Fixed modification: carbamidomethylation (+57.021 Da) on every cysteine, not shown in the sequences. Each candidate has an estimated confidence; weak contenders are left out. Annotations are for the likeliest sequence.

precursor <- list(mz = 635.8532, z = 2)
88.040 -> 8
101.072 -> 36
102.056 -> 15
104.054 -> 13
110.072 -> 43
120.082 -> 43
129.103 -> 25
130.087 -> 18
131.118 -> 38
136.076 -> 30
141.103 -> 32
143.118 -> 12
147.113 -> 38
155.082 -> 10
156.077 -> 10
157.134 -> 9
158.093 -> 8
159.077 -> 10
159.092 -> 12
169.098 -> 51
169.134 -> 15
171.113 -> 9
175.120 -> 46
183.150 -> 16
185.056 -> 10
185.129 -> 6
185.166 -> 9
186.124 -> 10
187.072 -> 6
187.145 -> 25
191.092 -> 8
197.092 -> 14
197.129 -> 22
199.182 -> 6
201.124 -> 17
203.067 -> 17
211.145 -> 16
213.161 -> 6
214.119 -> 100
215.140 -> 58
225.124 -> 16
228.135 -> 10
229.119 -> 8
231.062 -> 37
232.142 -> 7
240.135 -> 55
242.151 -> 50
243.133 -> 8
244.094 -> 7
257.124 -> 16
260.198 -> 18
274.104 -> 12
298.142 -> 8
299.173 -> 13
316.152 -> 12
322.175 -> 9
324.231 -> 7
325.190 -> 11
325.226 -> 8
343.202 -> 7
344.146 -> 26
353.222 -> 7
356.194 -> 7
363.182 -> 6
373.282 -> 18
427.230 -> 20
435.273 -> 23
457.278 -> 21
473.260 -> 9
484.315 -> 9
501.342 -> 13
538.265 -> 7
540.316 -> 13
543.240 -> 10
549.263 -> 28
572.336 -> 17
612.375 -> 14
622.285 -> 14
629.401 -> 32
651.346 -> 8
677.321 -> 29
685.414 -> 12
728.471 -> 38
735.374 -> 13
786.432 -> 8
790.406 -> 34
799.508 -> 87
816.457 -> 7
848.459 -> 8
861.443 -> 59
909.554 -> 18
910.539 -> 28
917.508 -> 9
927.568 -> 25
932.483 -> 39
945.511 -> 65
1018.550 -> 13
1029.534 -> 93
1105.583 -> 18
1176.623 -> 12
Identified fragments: [(799.508, "y7"), (728.471, "y6"), (147.113, "y1"), (231.062, "b2"), (101.072, "imm(Q)"), (629.401, "y5"), (910.539, "y8-NH3"), (344.146, "b3"), (927.568, "y8"), (129.103, "y1-H2O"), (427.230, "internal-QAVQ"), (373.282, "y3"), (130.087, "y1-NH3"), (260.198, "y2"), (203.067, "a2"), (612.375, "y5-NH3"), (299.173, "internal-QAV"), (501.342, "y4"), (316.152, "a3"), (543.240, "b5"), (484.315, "y4-NH3"), (88.040, "a1"), (356.194, "internal-VQQ")]
Putative peptide: DDLQAVQQLLK [0.99]
Formula: C55H95N15O19
Monoisotopic mass: 1269.6929 Da
Explained intensity: 26%
Bond coverage: 9 of 10
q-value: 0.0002
Order taken from the database: none

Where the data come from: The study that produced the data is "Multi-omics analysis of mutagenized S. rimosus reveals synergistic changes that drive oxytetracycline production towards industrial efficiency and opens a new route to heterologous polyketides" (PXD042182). organism=Streptomyces rimosus subsp. rimosus. Conditions of this sample: material: cells. enzyme=trypsin. The spectra were recorded on Q Exactive HF. Peaks come from MaxQuant's processed lists, in which most multiply charged fragments are given as 1+.